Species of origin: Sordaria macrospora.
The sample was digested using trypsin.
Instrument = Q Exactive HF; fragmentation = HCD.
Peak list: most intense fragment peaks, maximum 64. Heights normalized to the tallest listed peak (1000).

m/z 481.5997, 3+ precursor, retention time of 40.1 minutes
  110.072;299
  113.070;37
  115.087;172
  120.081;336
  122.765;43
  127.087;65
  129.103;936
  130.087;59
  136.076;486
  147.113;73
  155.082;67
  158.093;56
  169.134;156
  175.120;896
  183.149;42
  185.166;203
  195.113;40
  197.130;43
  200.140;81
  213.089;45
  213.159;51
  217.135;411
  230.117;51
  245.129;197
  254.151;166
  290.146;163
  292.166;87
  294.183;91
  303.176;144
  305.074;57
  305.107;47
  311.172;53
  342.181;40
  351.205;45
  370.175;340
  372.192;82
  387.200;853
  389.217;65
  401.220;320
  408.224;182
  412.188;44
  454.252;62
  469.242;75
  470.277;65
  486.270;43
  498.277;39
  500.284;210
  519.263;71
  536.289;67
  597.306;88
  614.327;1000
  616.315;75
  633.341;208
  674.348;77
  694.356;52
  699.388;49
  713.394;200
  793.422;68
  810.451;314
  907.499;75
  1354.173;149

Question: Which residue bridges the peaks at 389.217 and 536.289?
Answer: Here the gap is 147.072, a match for phenylalanine (F) with its residue mass of 147.068.

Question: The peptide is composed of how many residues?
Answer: 12 residues long.

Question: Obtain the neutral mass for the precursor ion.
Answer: Computed: 1441.777 Da. Method: (m/z − 1.00728) × 3.

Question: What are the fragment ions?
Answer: 175.120 = y1, 290.146 = y2, 387.200 = y3, 500.284 = y4, 614.327 = y5, 713.394 = y6, 810.451 = y7, 907.499 = y8, 454.252 = y8^2, 292.166 = b2, 389.217 = b3, 195.113 = b3^2, 536.289 = b4, 633.341 = b5, 158.093 = y1-17, 370.175 = y3-17, 597.306 = y5-17, 793.422 = y7-17, 372.192 = b3-17, 519.263 = b4-17, 616.315 = b5-17, 169.134 = int(PV-28), 197.130 = int(PV), 213.089 = int(PD), 217.135 = int(PF-28), 245.129 = int(PF), 294.183 = int(PPV), 311.172 = int(PVN), 342.181 = int(PFP), 408.224 = int(PPVN), 470.277 = int(KPFP), 120.081 = Imm-F, 136.076 = Imm-Y

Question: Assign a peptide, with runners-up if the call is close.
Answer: YKPFPPVNLPDR (probable, 90%) or KYPFPPVNLPDR (unlikely, 5%)

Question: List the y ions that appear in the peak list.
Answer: y1, y2, y3, y4, y5, y6, y7 and y8.